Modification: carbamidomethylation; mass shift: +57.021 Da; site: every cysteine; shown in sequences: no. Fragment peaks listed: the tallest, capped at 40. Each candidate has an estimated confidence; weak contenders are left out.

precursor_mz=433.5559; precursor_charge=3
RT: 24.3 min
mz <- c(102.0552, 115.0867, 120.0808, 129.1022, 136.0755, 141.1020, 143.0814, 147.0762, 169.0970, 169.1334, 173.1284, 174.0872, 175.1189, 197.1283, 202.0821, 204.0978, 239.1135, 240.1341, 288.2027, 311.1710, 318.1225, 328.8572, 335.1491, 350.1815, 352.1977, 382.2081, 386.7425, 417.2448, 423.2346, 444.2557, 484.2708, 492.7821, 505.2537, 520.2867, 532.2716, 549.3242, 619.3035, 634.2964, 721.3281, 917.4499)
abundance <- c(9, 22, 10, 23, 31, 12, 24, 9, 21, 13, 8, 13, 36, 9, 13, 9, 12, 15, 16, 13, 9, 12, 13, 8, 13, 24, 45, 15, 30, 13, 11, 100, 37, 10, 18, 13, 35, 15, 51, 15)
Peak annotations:
175.1189 → y1
335.1491 → y2
505.2537 → y4
634.2964 → y5
721.3281 → y6
917.4499 → y8
143.0814 → b2
311.1710 → b4
382.2081 → b5
318.1225 → y2-NH3
115.0867 → a2
240.1341 → internal AAP
102.0552 → imm. E
Top hit: AAAPAPVSEAVCR 99%
Formula: C54H91N17O18S; Calculated mass: 1297.6449 Da; Mass error: +0.8 ppm; Explained intensity: 35%; Bond coverage: 8 of 12
Apparently also in the isolation window: THLAPYSDELR (3+), giving b2 239.1135, y2 288.2027, b3 352.1977, y3 417.2448, b4 423.2346, b5 520.2867, y4 532.2716, y5 619.3035

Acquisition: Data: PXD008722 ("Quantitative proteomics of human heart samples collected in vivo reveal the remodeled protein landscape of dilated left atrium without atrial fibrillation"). Sample organism: Homo sapiens. Proteolysis was carried out with trypsin. The fragmentation method was HCD, and the measurements were made on Q Exactive.